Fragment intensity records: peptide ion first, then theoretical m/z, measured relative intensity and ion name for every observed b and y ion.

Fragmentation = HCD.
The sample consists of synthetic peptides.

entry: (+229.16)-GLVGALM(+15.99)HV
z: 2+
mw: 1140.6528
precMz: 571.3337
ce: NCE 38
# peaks
mz:255.145 | ab:100 | ion:y2
mz:287.192 | ab:5 | ion:b1
mz:400.276 | ab:16 | ion:b2
mz:402.181 | ab:8 | ion:y3
mz:499.344 | ab:18 | ion:b3
mz:512.794 | ab:5 | ion:b8++
mz:515.265 | ab:1 | ion:y4
mz:556.366 | ab:29 | ion:b4
mz:627.403 | ab:95 | ion:b5
mz:643.323 | ab:1 | ion:y6
mz:740.487 | ab:84 | ion:b6
mz:887.522 | ab:25 | ion:b7
$$$$

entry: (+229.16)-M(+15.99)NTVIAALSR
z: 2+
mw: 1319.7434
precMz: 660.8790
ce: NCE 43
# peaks
mz:175.119 | ab:100 | ion:y1
mz:262.151 | ab:14 | ion:y2
mz:365.235 | ab:9 | ion:y7++
mz:375.235 | ab:6 | ion:y3
mz:377.206 | ab:6 | ion:b1
mz:446.272 | ab:13 | ion:y4
mz:517.309 | ab:18 | ion:y5
mz:592.296 | ab:10 | ion:b3
mz:630.393 | ab:22 | ion:y6
mz:691.365 | ab:18 | ion:b4
mz:729.462 | ab:32 | ion:y7
mz:804.449 | ab:7 | ion:b5
mz:830.509 | ab:11 | ion:y8
mz:875.486 | ab:5 | ion:b6
mz:944.552 | ab:32 | ion:y9
mz:946.523 | ab:9 | ion:b7
$$$$

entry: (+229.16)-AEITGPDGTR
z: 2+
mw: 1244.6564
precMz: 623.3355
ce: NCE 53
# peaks
mz:175.119 | ab:67 | ion:y1
mz:276.167 | ab:4 | ion:y2
mz:301.207 | ab:51 | ion:b1
mz:333.188 | ab:75 | ion:y3
mz:430.250 | ab:100 | ion:b2
mz:448.215 | ab:2 | ion:y4
mz:543.334 | ab:18 | ion:b3
mz:545.268 | ab:2 | ion:y5
mz:602.289 | ab:4 | ion:y6
mz:644.382 | ab:7 | ion:b4
mz:701.403 | ab:7 | ion:b5
mz:703.337 | ab:2 | ion:y7
mz:816.421 | ab:1 | ion:y8
$$$$

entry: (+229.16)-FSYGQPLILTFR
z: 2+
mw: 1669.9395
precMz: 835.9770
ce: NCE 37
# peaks
mz:175.119 | ab:50 | ion:y1
mz:322.187 | ab:9 | ion:y2
mz:377.239 | ab:43 | ion:b1
mz:423.235 | ab:7 | ion:y3
mz:464.271 | ab:34 | ion:b2
mz:536.319 | ab:14 | ion:y4
mz:604.345 | ab:5 | ion:y10++
mz:627.334 | ab:23 | ion:b3
mz:647.861 | ab:4 | ion:y11++
mz:649.403 | ab:8 | ion:y5
mz:684.355 | ab:27 | ion:b4
mz:762.487 | ab:5 | ion:y6
mz:812.414 | ab:100 | ion:b5
mz:859.540 | ab:39 | ion:y7
mz:909.467 | ab:6 | ion:b6
mz:987.599 | ab:5 | ion:y8
mz:1022.551 | ab:36 | ion:b7
mz:1044.620 | ab:25 | ion:y9
mz:1135.635 | ab:18 | ion:b8
mz:1207.683 | ab:19 | ion:y10
mz:1248.719 | ab:5 | ion:b9
mz:1294.715 | ab:43 | ion:y11
mz:1349.767 | ab:4 | ion:b10
$$$$

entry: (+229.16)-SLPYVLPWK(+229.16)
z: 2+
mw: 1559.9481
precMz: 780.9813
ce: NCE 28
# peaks
mz:317.202 | ab:27 | ion:b1
mz:376.276 | ab:16 | ion:y1
mz:430.286 | ab:99 | ion:b2
mz:527.339 | ab:2 | ion:b3
mz:562.355 | ab:3 | ion:y2
mz:566.342 | ab:3 | ion:y7++
mz:622.884 | ab:4 | ion:y8++
mz:659.408 | ab:100 | ion:y3
mz:690.402 | ab:14 | ion:b4
mz:772.492 | ab:43 | ion:y4
mz:789.471 | ab:34 | ion:b5
mz:871.560 | ab:8 | ion:y5
mz:902.555 | ab:50 | ion:b6
mz:1034.624 | ab:3 | ion:y6
mz:1131.676 | ab:53 | ion:y7
mz:1244.760 | ab:5 | ion:y8
$$$$

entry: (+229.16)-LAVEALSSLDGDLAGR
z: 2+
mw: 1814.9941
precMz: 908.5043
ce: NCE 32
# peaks
mz:175.119 | ab:11 | ion:y1
mz:232.140 | ab:5 | ion:y2
mz:303.178 | ab:5 | ion:y3
mz:343.254 | ab:49 | ion:b1
mz:414.291 | ab:49 | ion:b2
mz:416.262 | ab:74 | ion:y4
mz:513.360 | ab:38 | ion:b3
mz:531.289 | ab:2 | ion:y5
mz:588.310 | ab:100 | ion:y6
mz:642.402 | ab:39 | ion:b4
mz:703.337 | ab:7 | ion:y7
mz:713.440 | ab:34 | ion:b5
mz:816.421 | ab:5 | ion:y8
mz:826.524 | ab:32 | ion:b6
mz:903.453 | ab:10 | ion:y9
mz:913.556 | ab:13 | ion:b7
mz:990.485 | ab:23 | ion:y10
mz:1000.588 | ab:5 | ion:b8
mz:1103.569 | ab:14 | ion:y11
mz:1113.672 | ab:2 | ion:b9
mz:1174.606 | ab:22 | ion:y12
mz:1228.699 | ab:35 | ion:b10
mz:1303.649 | ab:23 | ion:y13
mz:1400.747 | ab:21 | ion:b12
mz:1402.717 | ab:15 | ion:y14
mz:1473.754 | ab:25 | ion:y15
mz:1513.831 | ab:3 | ion:b13
mz:1584.868 | ab:2 | ion:b14
mz:1641.890 | ab:3 | ion:b15
$$$$

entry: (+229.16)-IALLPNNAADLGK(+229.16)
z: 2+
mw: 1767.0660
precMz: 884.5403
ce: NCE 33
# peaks
mz:343.254 | ab:36 | ion:b1
mz:376.276 | ab:10 | ion:y1
mz:414.291 | ab:48 | ion:b2
mz:433.297 | ab:21 | ion:y2
mz:527.375 | ab:94 | ion:b3
mz:546.381 | ab:42 | ion:y3
mz:564.814 | ab:8 | ion:y9++
mz:621.356 | ab:3 | ion:y10++
mz:640.460 | ab:100 | ion:b4
mz:661.408 | ab:9 | ion:y4
mz:732.445 | ab:7 | ion:y5
mz:803.482 | ab:5 | ion:y6
mz:851.555 | ab:2 | ion:b6
mz:917.525 | ab:4 | ion:y7
mz:965.598 | ab:2 | ion:b7
mz:1031.568 | ab:3 | ion:y8
mz:1036.635 | ab:2 | ion:b8
mz:1107.672 | ab:1 | ion:b9
mz:1128.621 | ab:59 | ion:y9
mz:1222.699 | ab:6 | ion:b10
mz:1241.705 | ab:9 | ion:y10
mz:1335.783 | ab:1 | ion:b11
mz:1354.789 | ab:4 | ion:y11
mz:1425.826 | ab:5 | ion:y12
$$$$

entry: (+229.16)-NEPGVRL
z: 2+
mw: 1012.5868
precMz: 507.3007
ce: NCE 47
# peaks
mz:132.102 | ab:8 | ion:y1
mz:271.176 | ab:44 | ion:y5++
mz:288.203 | ab:7 | ion:y2
mz:344.213 | ab:55 | ion:b1
mz:441.753 | ab:7 | ion:b6++
mz:473.256 | ab:100 | ion:b2
mz:541.346 | ab:53 | ion:y5
mz:570.308 | ab:14 | ion:b3
mz:627.330 | ab:80 | ion:b4
mz:726.398 | ab:13 | ion:b5
$$$$

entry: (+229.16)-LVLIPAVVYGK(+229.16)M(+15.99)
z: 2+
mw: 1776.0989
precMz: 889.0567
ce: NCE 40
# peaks
mz:343.254 | ab:62 | ion:b1
mz:442.323 | ab:89 | ion:b2
mz:555.407 | ab:100 | ion:b3
mz:580.333 | ab:2 | ion:y3
mz:668.491 | ab:31 | ion:b4
mz:743.396 | ab:2 | ion:y4
mz:836.581 | ab:2 | ion:b6
mz:935.649 | ab:2 | ion:b7
mz:1109.623 | ab:1 | ion:y8
$$$$

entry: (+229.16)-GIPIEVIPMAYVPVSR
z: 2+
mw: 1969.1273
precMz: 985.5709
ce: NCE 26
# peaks
mz:175.119 | ab:5 | ion:y1
mz:287.192 | ab:8 | ion:b1
mz:361.219 | ab:4 | ion:y3
mz:400.276 | ab:100 | ion:b2
mz:458.272 | ab:11 | ion:y4
mz:610.413 | ab:7 | ion:b4
mz:720.404 | ab:3 | ion:y6
mz:739.455 | ab:11 | ion:b5
mz:785.937 | ab:4 | ion:y14++
mz:791.441 | ab:6 | ion:y7
mz:838.524 | ab:13 | ion:b6
mz:951.608 | ab:35 | ion:b7
mz:1019.534 | ab:38 | ion:y9
mz:1132.618 | ab:12 | ion:y10
mz:1231.687 | ab:8 | ion:y11
mz:1360.729 | ab:8 | ion:y12
mz:1473.813 | ab:3 | ion:y13
mz:1512.870 | ab:10 | ion:b12
mz:1570.866 | ab:80 | ion:y14
$$$$

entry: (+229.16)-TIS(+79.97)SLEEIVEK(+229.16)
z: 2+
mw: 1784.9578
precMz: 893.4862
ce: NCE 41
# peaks
mz:331.218 | ab:75 | ion:b1
mz:376.276 | ab:100 | ion:y1
mz:444.302 | ab:24 | ion:b2
mz:505.318 | ab:59 | ion:y2
mz:604.387 | ab:47 | ion:y3
mz:717.471 | ab:27 | ion:y4
mz:846.513 | ab:23 | ion:y5
mz:975.556 | ab:19 | ion:y6
mz:1088.640 | ab:9 | ion:y7
mz:1175.672 | ab:11 | ion:y8
$$$$

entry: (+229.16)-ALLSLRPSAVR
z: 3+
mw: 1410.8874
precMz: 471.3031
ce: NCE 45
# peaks
mz:175.119 | ab:100 | ion:y1
mz:265.158 | ab:4 | ion:y5++
mz:274.187 | ab:5 | ion:y2
mz:301.207 | ab:74 | ion:b1
mz:343.209 | ab:2 | ion:y6++
mz:345.224 | ab:8 | ion:y3
mz:399.751 | ab:2 | ion:y7++
mz:414.291 | ab:98 | ion:b2
mz:432.257 | ab:24 | ion:y4
mz:442.300 | ab:12 | ion:b6++
mz:443.267 | ab:2 | ion:y8++
mz:490.826 | ab:2 | ion:b7++
mz:499.809 | ab:3 | ion:y9++
mz:527.375 | ab:59 | ion:b3
mz:529.309 | ab:80 | ion:y5
mz:534.342 | ab:10 | ion:b8++
mz:569.861 | ab:3 | ion:b9++
mz:614.407 | ab:47 | ion:b4
mz:619.395 | ab:1 | ion:b10++
mz:727.492 | ab:6 | ion:b5
$$$$

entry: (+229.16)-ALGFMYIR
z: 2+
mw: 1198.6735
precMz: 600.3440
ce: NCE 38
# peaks
mz:175.119 | ab:100 | ion:y1
mz:288.203 | ab:9 | ion:y2
mz:301.207 | ab:48 | ion:b1
mz:414.291 | ab:18 | ion:b2
mz:451.266 | ab:7 | ion:y3
mz:471.313 | ab:38 | ion:b3
mz:582.307 | ab:6 | ion:y4
mz:618.381 | ab:90 | ion:b4
mz:729.375 | ab:8 | ion:y5
mz:749.422 | ab:100 | ion:b5
mz:786.397 | ab:25 | ion:y6
mz:899.481 | ab:29 | ion:y7
mz:912.485 | ab:55 | ion:b6
$$$$

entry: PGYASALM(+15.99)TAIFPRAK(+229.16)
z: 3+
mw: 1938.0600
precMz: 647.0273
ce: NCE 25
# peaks
mz:155.081 | ab:100 | ion:b2
mz:318.145 | ab:92 | ion:b3
mz:350.737 | ab:9 | ion:y4++
mz:376.276 | ab:23 | ion:y1
mz:389.182 | ab:38 | ion:b4
mz:424.271 | ab:17 | ion:y5++
mz:447.313 | ab:5 | ion:y2
mz:476.214 | ab:11 | ion:b5
mz:480.813 | ab:8 | ion:y6++
mz:516.332 | ab:21 | ion:y7++
mz:547.251 | ab:6 | ion:b6
mz:566.856 | ab:35 | ion:y8++
mz:640.373 | ab:47 | ion:y9++
$$$$